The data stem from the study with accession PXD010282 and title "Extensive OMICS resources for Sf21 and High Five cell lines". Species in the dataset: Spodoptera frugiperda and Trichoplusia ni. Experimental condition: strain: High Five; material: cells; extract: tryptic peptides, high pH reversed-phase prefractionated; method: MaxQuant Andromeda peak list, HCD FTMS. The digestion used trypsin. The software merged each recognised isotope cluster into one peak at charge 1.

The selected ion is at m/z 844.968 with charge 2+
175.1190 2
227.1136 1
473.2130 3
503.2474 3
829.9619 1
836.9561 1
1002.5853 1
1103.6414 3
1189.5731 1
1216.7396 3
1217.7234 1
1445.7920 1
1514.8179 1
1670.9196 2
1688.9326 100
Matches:
1. SRNDITSSQSLLVIR (0.90)
Modified residues: none
Molecular formula: C70H125N23O25
Calculated monoisotopic mass: 1687.9217 Da
Bond coverage: 6 of 14
Protein match: Leucine-rich PPR motif-containing protein, mitochondrial (LOC113497831, A0A7E5VYJ3)
Species: Trichoplusia ni
Neutral mass: 1687.921 Da
Residues the ladder does not order: S1-R2, N3-D4, S7-L11, L12-I14
Ion assignments: 1688.9326 [precursor], 473.2130 [b4], 1103.6414 [y10], 1216.7396 [y11], 175.1190 [y1], 1002.5853 [y9], 1189.5731 [b11], 1445.7920 [y13], 1514.8179 [b14], 227.1136 [b2-17]